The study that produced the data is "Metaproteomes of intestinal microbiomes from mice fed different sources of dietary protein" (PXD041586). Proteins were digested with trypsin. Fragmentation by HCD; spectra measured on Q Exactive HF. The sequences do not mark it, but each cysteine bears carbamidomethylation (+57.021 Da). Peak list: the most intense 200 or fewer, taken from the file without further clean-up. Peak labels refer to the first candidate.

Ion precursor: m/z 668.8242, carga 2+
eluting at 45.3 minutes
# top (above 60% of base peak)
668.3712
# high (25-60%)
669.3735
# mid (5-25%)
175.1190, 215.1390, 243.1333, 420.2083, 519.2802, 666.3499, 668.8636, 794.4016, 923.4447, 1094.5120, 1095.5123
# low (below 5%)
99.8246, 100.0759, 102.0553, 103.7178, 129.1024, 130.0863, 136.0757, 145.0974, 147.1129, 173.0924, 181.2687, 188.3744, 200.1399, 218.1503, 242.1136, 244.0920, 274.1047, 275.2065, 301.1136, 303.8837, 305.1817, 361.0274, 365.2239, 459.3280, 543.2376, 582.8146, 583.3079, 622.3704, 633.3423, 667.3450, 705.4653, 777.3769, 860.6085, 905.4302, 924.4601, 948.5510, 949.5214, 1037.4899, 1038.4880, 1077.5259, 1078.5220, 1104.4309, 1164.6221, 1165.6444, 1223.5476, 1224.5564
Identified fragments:
147.1129: y1
218.1503: y2
305.1817: y3
420.2083: y4
519.2802: y5
666.3499: y6
794.4016: y7
923.4447: y8
1037.4899: y9
1094.5120: y10
1223.5476: y11
243.1333: b2
543.2376: b5
129.1024: y1-H2O
130.0863: y1-NH3
200.1399: y2-H2O
777.3769: y7-NH3
905.4302: y8-H2O
215.1390: a2
244.0920: internal-NE
274.1047: internal-DSA
301.1136: internal-EGN
102.0553: imm. E
1038.4880: y9 iso1
1095.5123: y10 iso1
1224.5564: y11 iso1
Candidates: {"LEGNEQFVDSAK": "firm"}
Formula: C57H89N15O22
Theoretical neutral mass: 1335.6307 Da
Mass error: +2.4 ppm
Matched intensity: 39%
Cleavages seen: 11 of 11
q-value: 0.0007
Peptide ends: one end was not made by the enzyme
Order not shown by the fragments: none